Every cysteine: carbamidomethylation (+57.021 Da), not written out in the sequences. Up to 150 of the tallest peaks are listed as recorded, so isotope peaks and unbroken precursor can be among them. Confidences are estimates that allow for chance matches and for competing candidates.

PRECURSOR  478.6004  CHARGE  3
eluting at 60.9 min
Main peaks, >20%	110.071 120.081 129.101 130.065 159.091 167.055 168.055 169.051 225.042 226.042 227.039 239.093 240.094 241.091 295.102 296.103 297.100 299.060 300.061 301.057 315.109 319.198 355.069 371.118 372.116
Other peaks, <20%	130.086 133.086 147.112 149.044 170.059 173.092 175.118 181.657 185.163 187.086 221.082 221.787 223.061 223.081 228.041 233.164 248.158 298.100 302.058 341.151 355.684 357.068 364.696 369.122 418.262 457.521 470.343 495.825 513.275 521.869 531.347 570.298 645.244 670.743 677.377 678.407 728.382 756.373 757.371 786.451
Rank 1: LRQDGWFLVATK
Confidence: 99%
Not ruled out: none
Calculated mass: 1432.7827 Da; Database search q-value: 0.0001; Species: Nitrospira moscoviensis; Measured neutral mass: 1432.779 Da; Stretches of unproven order: L1-D4
Peak assignments:
120.081	imm F
129.101	y(1)-H2O
130.086	y(1)-NH3
147.112	y(1)
159.091	imm W
248.158	y(2)
319.198	y(3)
418.262	y(4)
513.275	b(4)
531.347	y(5)
570.298	b(5)
678.407	y(6)
728.382	a(6)
756.373	b(6)
757.371	b(6)+i

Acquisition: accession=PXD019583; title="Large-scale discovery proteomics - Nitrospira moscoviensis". Material from Nitrospira moscoviensis was analysed. Sample details: run type: fraction series; strain: M-1; genome: NZ_CP011801.1; material: cells; medium: NOB mineral salts medium with nitrite; setting: membrane bioreactor, steady state; extract: soluble protein fraction, high pH reversed-phase fractionated; fraction: high pH fraction 7. Protease: trypsin. Acquisition instrument: Q Exactive.